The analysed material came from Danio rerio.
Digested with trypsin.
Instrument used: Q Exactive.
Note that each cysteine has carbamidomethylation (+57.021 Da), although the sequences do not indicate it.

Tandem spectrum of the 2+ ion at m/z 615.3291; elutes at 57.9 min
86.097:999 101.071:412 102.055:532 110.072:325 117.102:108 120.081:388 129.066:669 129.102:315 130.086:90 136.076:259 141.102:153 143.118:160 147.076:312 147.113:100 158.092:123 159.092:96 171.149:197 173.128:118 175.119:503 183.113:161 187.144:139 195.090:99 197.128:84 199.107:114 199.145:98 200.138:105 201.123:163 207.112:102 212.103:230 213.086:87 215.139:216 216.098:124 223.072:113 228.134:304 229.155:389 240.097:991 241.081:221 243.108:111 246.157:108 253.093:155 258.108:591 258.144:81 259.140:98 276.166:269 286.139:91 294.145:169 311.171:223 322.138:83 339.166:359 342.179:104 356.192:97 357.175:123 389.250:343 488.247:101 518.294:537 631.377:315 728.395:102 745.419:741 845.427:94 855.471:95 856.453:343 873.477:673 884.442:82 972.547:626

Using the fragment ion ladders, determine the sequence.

The 2+ precursor ion, m/z 615.3291, has neutral mass 1228.644 Da.

Reading the y ions from the C-terminus, with water plus a proton (19.018) as the start:
y1 175.119: +156.101 = R
y2 276.166: +101.047 = T
y3 389.250: +113.084 = L/I
y4 518.294: +129.044 = E
y5 631.377: +113.083 = L/I
y6 745.419: +114.042 = N
y7 873.477: +128.058 = Q
y8 972.547: +99.070 = V
Whole peptide (MH+) minus the last y ion: 257.10 = tentatively A + W, or E + Q, order unknown

b ions: N-terminus first, starting mass one proton (1.007):
b2 258.108: +257.101 = tentatively A + W, or C(+57.02) + P, or E + Q, order unknown
b3 357.175: +99.067 = V

The steps fix {257.101}VQNLELTR, where a mass stands for residues that they leave open. Read L as L or I.

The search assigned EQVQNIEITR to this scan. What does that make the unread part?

The gap of 257.101 is EQ, calculated 257.101.
Peptide mass: 1228.641 Da (calculated).

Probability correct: 0.99
Fragment matches:
  86.097 Imm-L/I
  101.071 Imm-Q
  102.055 a1
  158.092 y1-NH3
  175.119 y1
  187.144 int(IT-CO)
  197.128 int(IT-H2O)
  200.138 int(QV-CO)
  215.139 int(IT)
  228.134 int(QV)
  240.097 b2-H2O
  241.081 b2-NH3
  243.108 int(QN)
  258.108 b2
  259.140 y2-NH3
  276.166 y2
  339.166 b3-H2O
  342.179 int(VQN)
  356.192 int(QVQ)
  357.175 b3
  389.250 y3
  518.294 y4
  631.377 y5
  728.395 y6-NH3
  745.419 y6
  855.471 y7-H2O
  856.453 y7-NH3
  873.477 y7
  972.547 y8